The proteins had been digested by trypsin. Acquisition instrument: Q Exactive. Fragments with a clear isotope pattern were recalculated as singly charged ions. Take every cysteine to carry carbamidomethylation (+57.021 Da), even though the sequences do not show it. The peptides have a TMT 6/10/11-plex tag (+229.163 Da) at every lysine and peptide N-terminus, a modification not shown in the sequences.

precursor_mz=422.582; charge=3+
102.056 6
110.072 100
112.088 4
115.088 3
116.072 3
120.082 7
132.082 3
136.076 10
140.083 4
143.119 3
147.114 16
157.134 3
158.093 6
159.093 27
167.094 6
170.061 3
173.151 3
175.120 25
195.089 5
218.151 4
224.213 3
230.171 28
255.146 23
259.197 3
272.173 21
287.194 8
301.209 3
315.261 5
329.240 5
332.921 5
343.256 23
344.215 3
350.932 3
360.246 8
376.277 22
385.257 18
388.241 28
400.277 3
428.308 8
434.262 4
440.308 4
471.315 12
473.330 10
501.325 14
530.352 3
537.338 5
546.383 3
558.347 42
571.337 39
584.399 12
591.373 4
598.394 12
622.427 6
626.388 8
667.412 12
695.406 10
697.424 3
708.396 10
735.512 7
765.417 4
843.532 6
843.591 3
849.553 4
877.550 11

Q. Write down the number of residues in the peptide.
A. Number of residues: 9.

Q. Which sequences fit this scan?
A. GTIGHWLPR, 99%

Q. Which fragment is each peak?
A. y1 at 175.120 | y2 at 272.173 | y3 at 385.257 | y4 at 571.337 | y5 at 708.396 | y6 at 765.417 | b1 at 287.194 | b2 at 388.241 | b3 at 501.325 | b4 at 558.347 | b5 at 695.406 | y1-NH3 at 158.093 | y2-NH3 at 255.146 | a1 at 259.197 | a2 at 360.246 | a3 at 473.330 | a4 at 530.352 | a5 at 667.412 | int(GH-CO) at 167.094 | int(GH) at 195.089 | immonium H at 110.072 | immonium R-NH3 at 112.088 | immonium W at 159.093 | cleaved tag at 230.171